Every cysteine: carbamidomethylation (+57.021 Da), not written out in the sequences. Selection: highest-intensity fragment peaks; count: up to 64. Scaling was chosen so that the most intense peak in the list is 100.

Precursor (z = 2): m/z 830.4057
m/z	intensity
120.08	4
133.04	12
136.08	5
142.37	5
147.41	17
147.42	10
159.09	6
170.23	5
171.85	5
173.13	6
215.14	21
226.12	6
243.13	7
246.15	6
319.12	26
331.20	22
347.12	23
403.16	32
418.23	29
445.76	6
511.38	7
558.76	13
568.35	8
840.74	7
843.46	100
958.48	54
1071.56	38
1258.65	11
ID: LECWIDPQSLSPSK [99%]
Elemental formula: C73H114N18O24S; Monoisotopic mass: 1658.7974 Da; Bond coverage: 7 of 13; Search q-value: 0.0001; Observed mass: 1658.797 Da
Assigned peaks:
120.08	4	n/a
133.04	12	Imm-C(cam)
136.08	5	n/a
142.37	5	n/a
147.41	17	n/a
147.42	10	n/a
159.09	6	Imm-W
170.23	5	n/a
171.85	5	n/a
173.13	6	n/a
215.14	21	a2
226.12	6	PQ internal
243.13	7	b2
246.15	6	n/a
319.12	26	CW-CO internal
331.20	22	y3
347.12	23	CW internal
403.16	32	b3
418.23	29	y4
445.76	6	n/a
511.38	7	n/a
558.76	13	n/a
568.35	8	n/a
840.74	7	n/a
843.46	100	y8
958.48	54	y9
1071.56	38	y10
1258.65	11	n/a

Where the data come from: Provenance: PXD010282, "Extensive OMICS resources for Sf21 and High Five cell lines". The study covers Spodoptera frugiperda and Trichoplusia ni. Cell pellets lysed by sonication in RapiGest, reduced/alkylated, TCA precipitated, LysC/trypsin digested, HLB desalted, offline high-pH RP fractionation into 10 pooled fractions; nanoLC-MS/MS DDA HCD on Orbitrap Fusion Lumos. Experimental condition: strain: High Five; material: cells; extract: tryptic peptides, high pH reversed-phase prefractionated; method: MaxQuant Andromeda peak list, HCD FTMS. The sample was digested using trypsin. The peak lists were processed by MaxQuant, which moves fragments of known charge to their 1+ m/z.